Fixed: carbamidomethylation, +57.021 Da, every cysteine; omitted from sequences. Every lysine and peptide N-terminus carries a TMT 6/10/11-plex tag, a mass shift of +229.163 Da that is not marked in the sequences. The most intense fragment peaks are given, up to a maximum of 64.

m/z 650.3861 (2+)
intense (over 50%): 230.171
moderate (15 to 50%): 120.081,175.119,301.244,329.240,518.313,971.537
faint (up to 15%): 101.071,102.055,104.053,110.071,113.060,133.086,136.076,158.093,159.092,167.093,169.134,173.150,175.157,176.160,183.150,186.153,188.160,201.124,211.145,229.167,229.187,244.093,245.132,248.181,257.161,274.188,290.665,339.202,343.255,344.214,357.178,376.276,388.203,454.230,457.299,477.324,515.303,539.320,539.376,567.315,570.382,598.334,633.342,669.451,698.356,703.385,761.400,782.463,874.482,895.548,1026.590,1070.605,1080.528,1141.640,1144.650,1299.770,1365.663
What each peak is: 101.071 [imm Q]; 104.053 [imm M]; 158.093 [y1-NH3]; 175.119 [y1]; 230.171 [tag ion]; 257.161 [y2-NH3]; 274.188 [y2]; 301.244 [a1]; 329.240 [b1]; 339.202 [int. PLQ]; 357.178 [int. LQD]; 388.203 [y3-NH3]; 454.230 [int. PLQD]; 518.313 [y4]; 539.376 [b3]; 567.315 [int. PLQDL]; 633.342 [y5]; 698.356 [int. PLQDLM]; 761.400 [y6]; 782.463 [b5]; 874.482 [y7]; 895.548 [b6]; 971.537 [y8]; 1026.590 [b7]; 1299.770 [precursor]
Candidate: VPLQDLMVR
ID confidence: confident
PTMs: only the fixed ones
Precursor mass error: -0.5 ppm
Explained intensity: 66%
Bonds covered: 8 of 8
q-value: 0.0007
Neutral mass: 1298.758 Da
Order not shown by the fragments: none

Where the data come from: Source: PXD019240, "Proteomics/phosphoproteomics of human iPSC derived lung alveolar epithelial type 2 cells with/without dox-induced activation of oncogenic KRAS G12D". Taxonomy: Homo sapiens. Experimental condition: strain: iPSC line with NKX2-1 GFP and SFTPC tdTomato reporters; material: iPSC-derived alveolar epithelial type 2 cells; genotype: doxycycline-inducible KRAS G12D in AAVS1; extract: whole proteome; tmt mix: doxycycline vs vehicle. Proteins were subjected to digestion with trypsin. Acquired on Q Exactive HF-X. These are deconvoluted peaks, so an ion of higher charge, the precursor included, can appear at its 1+ m/z.